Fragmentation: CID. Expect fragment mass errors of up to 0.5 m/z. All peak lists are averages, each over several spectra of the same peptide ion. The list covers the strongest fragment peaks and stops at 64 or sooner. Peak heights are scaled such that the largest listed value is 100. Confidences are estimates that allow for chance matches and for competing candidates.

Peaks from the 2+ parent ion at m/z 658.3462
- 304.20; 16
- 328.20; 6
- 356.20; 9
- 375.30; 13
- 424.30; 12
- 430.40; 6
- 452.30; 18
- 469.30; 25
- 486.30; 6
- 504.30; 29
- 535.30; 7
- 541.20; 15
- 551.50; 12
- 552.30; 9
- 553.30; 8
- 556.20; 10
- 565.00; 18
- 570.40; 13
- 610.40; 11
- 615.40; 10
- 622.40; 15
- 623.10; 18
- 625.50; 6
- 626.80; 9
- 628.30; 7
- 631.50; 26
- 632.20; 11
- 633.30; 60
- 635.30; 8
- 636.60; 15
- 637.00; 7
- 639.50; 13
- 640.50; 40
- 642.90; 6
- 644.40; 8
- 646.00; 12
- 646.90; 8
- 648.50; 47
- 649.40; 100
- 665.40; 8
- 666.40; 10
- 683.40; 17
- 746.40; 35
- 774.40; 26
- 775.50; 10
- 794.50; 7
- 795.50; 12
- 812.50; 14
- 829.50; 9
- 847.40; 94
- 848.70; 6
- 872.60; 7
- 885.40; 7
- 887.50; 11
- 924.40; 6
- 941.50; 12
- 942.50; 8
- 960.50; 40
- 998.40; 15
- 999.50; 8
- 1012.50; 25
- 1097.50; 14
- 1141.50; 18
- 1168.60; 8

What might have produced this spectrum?
GANLLTLEEAER - confident

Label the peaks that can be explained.
y2 = 304.20 | a4 = 328.20 | b4 = 356.20 | y3 = 375.30 | y7²⁺ = 424.30 | b5-NH3 = 452.30 | b5 = 469.30 | y4-H2O = 486.30 | y4 = 504.30 | b6 = 570.40 | y5 = 633.30 | precursor-H2O²⁺ = 649.40 | b7-H2O = 665.40 | b7-NH3 = 666.40 | b7 = 683.40 | y6 = 746.40 | b8-H2O = 794.50 | b8-NH3 = 795.50 | b8 = 812.50 | y7 = 847.40 | b9-NH3 = 924.40 | b9 = 941.50 | y8 = 960.50 | b10 = 1012.50 | b11 = 1141.50

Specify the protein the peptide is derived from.
T-complex protein 1 subunit delta (cct4, P50999), residues 380 to 391.